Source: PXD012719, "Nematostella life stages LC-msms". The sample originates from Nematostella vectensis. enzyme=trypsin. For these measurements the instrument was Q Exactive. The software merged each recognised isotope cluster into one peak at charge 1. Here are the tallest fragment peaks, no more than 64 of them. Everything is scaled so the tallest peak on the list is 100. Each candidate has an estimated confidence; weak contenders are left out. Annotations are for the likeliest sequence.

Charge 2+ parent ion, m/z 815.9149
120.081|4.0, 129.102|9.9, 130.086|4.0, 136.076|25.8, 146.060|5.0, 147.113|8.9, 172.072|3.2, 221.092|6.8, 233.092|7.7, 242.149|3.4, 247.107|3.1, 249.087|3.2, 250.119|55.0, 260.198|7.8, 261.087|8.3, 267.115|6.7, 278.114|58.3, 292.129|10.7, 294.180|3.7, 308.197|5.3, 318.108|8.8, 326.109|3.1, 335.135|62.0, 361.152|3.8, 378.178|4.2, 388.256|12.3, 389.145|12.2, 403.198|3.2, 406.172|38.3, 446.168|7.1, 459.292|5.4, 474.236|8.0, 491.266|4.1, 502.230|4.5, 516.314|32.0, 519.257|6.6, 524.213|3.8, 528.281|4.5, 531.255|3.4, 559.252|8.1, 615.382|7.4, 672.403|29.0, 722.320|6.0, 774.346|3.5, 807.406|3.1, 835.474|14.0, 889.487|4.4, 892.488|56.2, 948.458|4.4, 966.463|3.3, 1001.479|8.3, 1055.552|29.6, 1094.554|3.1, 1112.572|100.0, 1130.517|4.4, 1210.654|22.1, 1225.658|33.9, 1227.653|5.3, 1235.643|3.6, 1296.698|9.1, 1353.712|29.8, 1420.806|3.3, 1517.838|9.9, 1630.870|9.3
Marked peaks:
147.113	y1 +K
260.198	y2 +L
388.256	y4 +GA
459.292	y5 +A
516.314	y6 +G
615.382	y7 +V
672.403	y8 +G
835.474	y9 +Y
892.488	y10 +G
1055.552	y11 +Y
528.281	y11++
1112.572	y12 +G
1225.658	y13 +L
1296.698	y14 +A
1353.712	y15 +G
278.114	b2 +NY
335.135	b3 +G
406.172	b4 +A
519.257	b5 +L
129.102	y1-H2O
130.086	y1-NH3
261.087	b2-NH3
318.108	b3-NH3
389.145	b4-NH3
502.230	b5-NH3
559.252	b6-NH3
722.320	b7-NH3
250.119	a2
378.178	a4
807.406	parent-NH3++
221.092	int YG
242.149	int GAL
292.129	int YGA
136.076	immonium Y
Candidate peptides:
1) NYGALGYGYGVGAGALK: confident, 99%
Modifications: none
Elemental formula: C75H111N19O22
Precursor error: +0.1 ppm
Matched intensity: 81%
Cleavages seen: 14 of 16
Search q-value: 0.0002
Protein: Cysteine and glycine-rich protein (muscle Lim 1.2, I2G9D7)
Protein positions: 170-186
Organism: Nematostella vectensis